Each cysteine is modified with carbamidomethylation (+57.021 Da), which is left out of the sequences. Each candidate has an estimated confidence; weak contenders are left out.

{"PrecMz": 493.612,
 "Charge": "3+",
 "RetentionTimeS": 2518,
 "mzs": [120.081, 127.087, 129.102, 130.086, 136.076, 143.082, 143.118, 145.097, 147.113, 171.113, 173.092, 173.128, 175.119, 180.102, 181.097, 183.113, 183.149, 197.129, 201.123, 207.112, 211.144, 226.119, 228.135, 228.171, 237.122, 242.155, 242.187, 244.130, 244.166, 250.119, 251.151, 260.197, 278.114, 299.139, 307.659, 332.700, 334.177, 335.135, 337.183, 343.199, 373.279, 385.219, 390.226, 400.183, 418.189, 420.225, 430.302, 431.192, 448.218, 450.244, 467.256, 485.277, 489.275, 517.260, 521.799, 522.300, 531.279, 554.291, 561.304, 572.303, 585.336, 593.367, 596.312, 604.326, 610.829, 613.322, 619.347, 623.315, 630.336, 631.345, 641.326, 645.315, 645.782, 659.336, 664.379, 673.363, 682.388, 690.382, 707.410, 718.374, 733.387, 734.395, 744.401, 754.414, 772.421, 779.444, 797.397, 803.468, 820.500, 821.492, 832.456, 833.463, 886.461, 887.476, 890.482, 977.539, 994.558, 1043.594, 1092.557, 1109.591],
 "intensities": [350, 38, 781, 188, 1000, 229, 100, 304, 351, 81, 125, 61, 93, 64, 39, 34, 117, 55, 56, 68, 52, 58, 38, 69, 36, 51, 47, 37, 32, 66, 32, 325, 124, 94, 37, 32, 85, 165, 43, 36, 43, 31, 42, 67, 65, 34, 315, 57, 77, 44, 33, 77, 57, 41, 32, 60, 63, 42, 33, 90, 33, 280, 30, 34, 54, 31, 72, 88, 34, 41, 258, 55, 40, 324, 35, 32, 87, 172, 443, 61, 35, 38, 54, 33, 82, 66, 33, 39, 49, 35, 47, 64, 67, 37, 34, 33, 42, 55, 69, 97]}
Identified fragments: y1 +K 147.113 | y2 +L 260.197 | y3 +I 373.279 | y4 +G 430.302 | y5 +Y 593.367 | y6 +N 707.410 | y7 +L 820.500 | y9 +SS 994.558 | y10 +D 1109.591 | y11^2+ +K 619.347 | b2 +AA 143.082 | b5 +VKD 485.277 | b6 +S 572.303 | b7 +S 659.336 | b8 +L 772.421 | b9 +N 886.461 | y1-H2O 129.102 | y1-NH3 130.086 | y2-H2O 242.187 | y6-NH3 690.382 | y7-NH3 803.468 | y9-NH3 977.539 | y10-NH3 1092.557 | y11-NH3^2+ 610.829 | b6-H2O 554.291 | b7-H2O 641.326 | b8-H2O 754.414 | a7 631.345 | int. AV-CO 143.118 | int. AV 171.113 | int. SL-CO 173.128 | int. SL-H2O 183.113 | int. SL 201.123 | int. LN 228.135 | int. VK 228.171 | int. KD 244.130 | int. NY-CO 250.119 | int. NY 278.114 | int. YGI 334.177 | int. NYG 335.135 | int. VKD 343.199 | int. LNYG 448.218 | immonium Y 136.076
Best candidate: AAVKDSSLNYGILK (confidence 0.99)
Theoretical neutral mass: 1477.8140 Da; Explained intensity: 66%; Source protein: Complement component c3-1 (C3, F8R8R0)

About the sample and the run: Species: Dicentrarchus labrax. The sample: material: blood serum. Digest: trypsin. The instrument in this experiment was Orbitrap Exploris 480.